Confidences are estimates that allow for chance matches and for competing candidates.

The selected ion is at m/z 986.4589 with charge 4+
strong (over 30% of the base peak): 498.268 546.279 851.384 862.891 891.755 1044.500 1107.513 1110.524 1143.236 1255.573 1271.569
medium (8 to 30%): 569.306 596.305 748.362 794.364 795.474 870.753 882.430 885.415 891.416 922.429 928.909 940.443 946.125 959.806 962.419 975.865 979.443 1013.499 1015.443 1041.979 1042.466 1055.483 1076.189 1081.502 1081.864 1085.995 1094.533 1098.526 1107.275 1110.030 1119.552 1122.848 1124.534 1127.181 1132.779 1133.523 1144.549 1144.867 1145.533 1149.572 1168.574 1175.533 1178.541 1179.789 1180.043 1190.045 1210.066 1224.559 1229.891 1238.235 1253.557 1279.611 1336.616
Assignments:
m/z 546.279: y4+
m/z 1271.569: b13+
m/z 851.384: y7+
m/z 1044.500: y20++
m/z 1110.524: y21++ isotope
m/z 1107.513: y9+
m/z 1124.534: b12+
m/z 1175.533: y22++
m/z 882.430: b10+
m/z 1178.541: y10+
m/z 1253.557: b13-H2O+
m/z 1110.030: y21++
m/z 596.305: b7+
m/z 1336.616: y25++
m/z 962.419: y8-NH3+
m/z 979.443: y8+
m/z 794.364: y6+
ID: VSAPPGSSAQQNM(ox)PPQMMGGPIQASAEVAQQGTM(ox)WQGR
Certainty: 70%
Competing matches: VSAPPGSSAQQNMPPQM(ox)MGGPIQASAEVAQQGTM(ox)WQGR (15%)
The doubt is over which residue is modified.
Organism: Mus musculus

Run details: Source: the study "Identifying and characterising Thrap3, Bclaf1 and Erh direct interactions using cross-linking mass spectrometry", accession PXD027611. The sample was taken from Mus musculus. The sample: strain: mouse embryonic stem cells; material: nuclear extract; treatment: DSSO cross-linking; extract: anti-ARID1A immunoprecipitation, high-pH reversed-phase fractionated. Protease used: trypsin. MS2 spectra: CID, acquired on Orbitrap Fusion Lumos.